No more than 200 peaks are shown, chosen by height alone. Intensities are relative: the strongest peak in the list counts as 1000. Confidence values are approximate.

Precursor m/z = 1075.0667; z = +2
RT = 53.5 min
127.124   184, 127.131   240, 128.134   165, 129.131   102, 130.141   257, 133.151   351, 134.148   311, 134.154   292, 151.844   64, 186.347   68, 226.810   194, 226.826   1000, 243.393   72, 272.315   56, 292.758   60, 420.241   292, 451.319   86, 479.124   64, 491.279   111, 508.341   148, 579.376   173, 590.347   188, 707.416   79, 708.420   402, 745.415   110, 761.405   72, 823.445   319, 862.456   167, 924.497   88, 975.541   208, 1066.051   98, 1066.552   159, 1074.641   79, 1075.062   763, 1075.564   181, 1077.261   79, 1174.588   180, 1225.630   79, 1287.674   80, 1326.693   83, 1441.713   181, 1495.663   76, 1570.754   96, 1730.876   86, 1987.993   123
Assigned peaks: 451.319 y1, 508.341 y2, 579.376 y3, 708.420 y4, 823.445 y5, 924.497 y6, 1174.588 y8, 1287.674 y9, 420.241 b1, 491.279 b2, 590.347 b3, 761.405 b5, 862.456 b6, 975.541 b7, 1225.630 b9, 1326.693 b10, 1441.713 b11, 1570.754 b12, 1066.051 p-H2O^2+, 1066.552 p-NH3^2+, 1075.062 p^2+, 127.124 reporter, 127.131 reporter, 128.134 reporter, 129.131 reporter, 130.141 reporter, 133.151 reporter, 134.148 reporter, 134.154 reporter, 1075.564 p^2+ M+1
Match: (tmtpro)-DAVNGTISYTN(deam)EAGK(tmtpro)
Chance of being right: 0.99
Modified residues: a TMTpro tag on the N-terminus, deamidation on N11 and a TMTpro tag on K15 | Theoretical neutral mass: 2148.1196 Da | Mass error: -0.3 ppm | Matched intensity: 73% | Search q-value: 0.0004 | Residues the ladder does not order: N4-G5, S8-Y9

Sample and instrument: Digestion of the proteins employed trypsin. Instrument: Orbitrap Fusion Lumos.